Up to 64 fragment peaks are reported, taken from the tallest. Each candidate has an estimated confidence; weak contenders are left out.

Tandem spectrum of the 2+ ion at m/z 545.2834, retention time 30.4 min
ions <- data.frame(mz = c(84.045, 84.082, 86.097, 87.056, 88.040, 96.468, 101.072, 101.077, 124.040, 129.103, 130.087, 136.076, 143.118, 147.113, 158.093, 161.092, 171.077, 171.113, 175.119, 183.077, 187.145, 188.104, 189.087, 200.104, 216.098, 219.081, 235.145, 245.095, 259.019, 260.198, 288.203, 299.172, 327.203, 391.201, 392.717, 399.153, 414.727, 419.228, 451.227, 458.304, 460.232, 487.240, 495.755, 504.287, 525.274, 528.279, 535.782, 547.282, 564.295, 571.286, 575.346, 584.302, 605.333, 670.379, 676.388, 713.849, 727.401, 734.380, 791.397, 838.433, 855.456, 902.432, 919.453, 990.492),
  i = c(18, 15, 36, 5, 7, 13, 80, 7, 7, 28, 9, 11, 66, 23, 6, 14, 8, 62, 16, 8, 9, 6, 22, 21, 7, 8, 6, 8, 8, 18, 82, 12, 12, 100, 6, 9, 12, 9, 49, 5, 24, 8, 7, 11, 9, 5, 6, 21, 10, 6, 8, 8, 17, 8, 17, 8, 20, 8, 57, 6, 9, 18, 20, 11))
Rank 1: VAQGETLPM(ox)K (confidence 99%)
Mods: oxidation on M9; Precursor mass error: -1.2 ppm; Explained intensity: 65%; Bond coverage: 8 of 9; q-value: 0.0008; Protein: Uncharacterized protein (WBGene00104457, A0A8R1YJ15); Location: 346-355; Species: Pristionchus pacificus; Order not shown by the fragments: P8-M9
Ions assigned: {"y_1 +K": 147.113, "y_3 +PM(ox)": 391.201, "y_4 +L": 504.287, "y_5 +T": 605.333, "y_6 +E": 734.380, "y_7 +G": 791.397, "y_8 +Q": 919.453, "y_8 2+": 460.232, "y_9 +A": 990.492, "y_9 2+": 495.755, "b_2 +VA": 171.113, "b_3 +Q": 299.172, "y_1-H2O": 129.103, "y_1-NH3": 130.087, "y_3-CH4SO": 327.203, "y_6-CH4SO": 670.379, "y_7-CH4SO": 727.401, "y_8-CH4SO": 855.456, "y_8-NH3": 902.432, "y_8-H2O 2+": 451.227, "y_9-NH3 2+": 487.240, "a_2": 143.118, "int. AQ": 200.104, "int. PM(ox)": 245.095, "Imm-E-H2O": 84.045, "Imm-K-NH3": 84.082, "Imm-L/I": 86.097, "Imm-Q": 101.072}

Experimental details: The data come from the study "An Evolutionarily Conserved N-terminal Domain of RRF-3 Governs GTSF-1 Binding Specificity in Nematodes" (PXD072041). The study covers Caenorhabditis briggsae and Pristionchus pacificus. Sample details: material: whole animals (gravid adults); genotype: wild type; treatment: IgG control (rabbit IgG); time: adult; extract: immunoprecipitation. Digestion of the proteins employed trypsin. Instrument and fragmentation method: Q Exactive Plus, HCD.